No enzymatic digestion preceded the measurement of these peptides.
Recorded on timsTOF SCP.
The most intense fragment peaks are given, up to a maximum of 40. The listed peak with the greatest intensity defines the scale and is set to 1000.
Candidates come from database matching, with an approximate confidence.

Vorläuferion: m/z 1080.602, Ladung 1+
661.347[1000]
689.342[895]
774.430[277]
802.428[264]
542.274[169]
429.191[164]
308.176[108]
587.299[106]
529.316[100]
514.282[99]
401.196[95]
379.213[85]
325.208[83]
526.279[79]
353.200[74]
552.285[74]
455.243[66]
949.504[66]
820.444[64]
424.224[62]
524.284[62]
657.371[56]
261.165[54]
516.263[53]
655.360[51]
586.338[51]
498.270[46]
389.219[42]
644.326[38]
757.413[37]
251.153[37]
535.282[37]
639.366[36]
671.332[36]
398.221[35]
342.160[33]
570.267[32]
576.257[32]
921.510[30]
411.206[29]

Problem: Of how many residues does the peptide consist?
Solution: 9 amino acid residues.

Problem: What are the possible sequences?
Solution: FLYAGHIFL
Confidence: 0.99
Other candidates: none

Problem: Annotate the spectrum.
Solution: 261.165 -> b2, 308.176 -> internal GHI, 379.213 -> internal AGHI, 398.221 -> internal HIF, 424.224 -> b3, 429.191 -> internal YAGH, 455.243 -> internal GHIF, 524.284 -> a5, 529.316 -> y4, 552.285 -> b5, 586.338 -> y5, 657.371 -> y6, 661.347 -> a6, 671.332 -> b6-H2O, 689.342 -> b6, 774.430 -> a7, 802.428 -> b7, 820.444 -> y7, 921.510 -> a8, 949.504 -> b8

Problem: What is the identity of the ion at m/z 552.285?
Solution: m/z 552.285 is due to b5, that is, the first 5 residues (FLYAG), charge 1+.